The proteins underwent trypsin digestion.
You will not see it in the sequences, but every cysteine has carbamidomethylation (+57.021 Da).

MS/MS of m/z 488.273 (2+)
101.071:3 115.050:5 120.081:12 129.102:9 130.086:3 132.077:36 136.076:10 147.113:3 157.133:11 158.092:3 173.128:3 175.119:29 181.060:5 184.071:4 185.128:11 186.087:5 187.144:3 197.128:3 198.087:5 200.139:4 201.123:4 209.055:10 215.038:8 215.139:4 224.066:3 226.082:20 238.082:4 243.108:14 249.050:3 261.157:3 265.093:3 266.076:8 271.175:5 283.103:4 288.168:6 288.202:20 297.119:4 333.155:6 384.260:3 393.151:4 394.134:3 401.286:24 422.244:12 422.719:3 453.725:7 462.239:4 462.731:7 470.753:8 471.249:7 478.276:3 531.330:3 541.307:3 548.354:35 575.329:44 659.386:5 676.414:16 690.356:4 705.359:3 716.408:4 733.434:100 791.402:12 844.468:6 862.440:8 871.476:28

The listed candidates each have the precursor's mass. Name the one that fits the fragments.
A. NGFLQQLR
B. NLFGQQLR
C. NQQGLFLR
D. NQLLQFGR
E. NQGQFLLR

(E)
b and y ions matched in the spectrum: 2 for A, 2 for B, 5 for C, 3 for D and 7 for E.

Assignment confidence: 0.99
Peak annotations:
y1 +R: 175.119
y2 +L: 288.202
y3 +L: 401.286
y4 +F: 548.354
y5 +Q: 676.414
y6 +G: 733.434
b2 +NQ: 243.108
y1-NH3: 158.092
y2-NH3: 271.175
y3-NH3: 384.260
y4-NH3: 531.330
y5-NH3: 659.386
y6-NH3: 716.408
y7-NH3: 844.468
b2-NH3: 226.082
b3-NH3: 283.103
int(QG): 186.087
int(FL): 261.157
int(GQF): 333.155
immonium Q: 101.071
immonium F: 120.081